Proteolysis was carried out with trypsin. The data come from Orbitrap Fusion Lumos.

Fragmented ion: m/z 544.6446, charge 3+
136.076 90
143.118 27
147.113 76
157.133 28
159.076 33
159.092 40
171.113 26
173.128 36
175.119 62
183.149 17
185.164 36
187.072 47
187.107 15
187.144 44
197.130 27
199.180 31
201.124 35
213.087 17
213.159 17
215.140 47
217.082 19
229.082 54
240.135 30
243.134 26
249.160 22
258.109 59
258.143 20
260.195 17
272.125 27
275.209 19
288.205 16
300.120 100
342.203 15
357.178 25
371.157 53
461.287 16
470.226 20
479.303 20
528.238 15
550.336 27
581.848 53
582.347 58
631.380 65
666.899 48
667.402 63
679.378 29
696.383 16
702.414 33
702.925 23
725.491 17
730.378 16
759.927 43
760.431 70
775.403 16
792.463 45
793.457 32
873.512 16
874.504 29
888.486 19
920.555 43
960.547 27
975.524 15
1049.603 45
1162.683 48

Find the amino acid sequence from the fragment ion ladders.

Neutral precursor mass: 1630.912 Da, from m/z 544.6446 at charge 3+.

y series, C-terminal end first, starting from the mass of water plus a proton (19.018):
y1 147.113: +128.095 = K
y2 275.209: +128.096 = K
y4 479.303: +204.094 = maybe F + G; order not shown
y5 550.336: +71.033 = A
y6 679.378: +129.042 = E
y7 792.463: +113.085 = L/I
y8 920.555: +128.092 = K
y9 1049.603: +129.048 = E
y10 1162.683: +113.080 = L/I
Whole peptide (MH+) minus the last y ion: 469.24 = an unassigned stretch

b series, reading in from the N-terminus, initial value a proton (1.007):
b2 229.082: +228.075 = maybe M + P, or N + N; order not shown
b3 300.120: +71.038 = A
b4 371.157: +71.037 = A
b5 470.226: +99.069 = V

So far the sequence reads (228.075 Da)AAVLEKLEA(204.094 Da)KK, with masses in place of the unread parts. I and L are not distinguished.

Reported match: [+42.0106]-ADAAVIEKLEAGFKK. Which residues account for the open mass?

228.075 = [+42.0106]-AD (calculated 228.075)
204.094 = GF (calculated 204.090)
The peptide's calculated mass is 1630.893 Da.

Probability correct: 90%
Explained peaks:
| m/z | ion |
|---|---|
| 147.113 | y1 |
| 229.082 | b2 |
| 258.109 | internal DAA |
| 272.125 | a3 |
| 275.209 | y2 |
| 300.120 | b3 |
| 342.203 | internal VIE |
| 357.178 | internal DAAV |
| 371.157 | b4 |
| 461.287 | y4-H2O |
| 470.226 | b5 |
| 479.303 | y4 |
| 550.336 | y5 |
| 581.848 | y10^2 |
| 582.347 | y10^2 M+1 |
| 631.380 | y11^2 |
| 666.899 | y12^2 |
| 667.402 | y12^2 M+1 |
| 679.378 | y6 |
| 702.414 | y13^2 |
| 759.927 | y14^2 |
| 760.431 | y14^2 M+1 |
| 792.463 | y7 |
| 920.555 | y8 |
| 1049.603 | y9 |
| 1162.683 | y10 |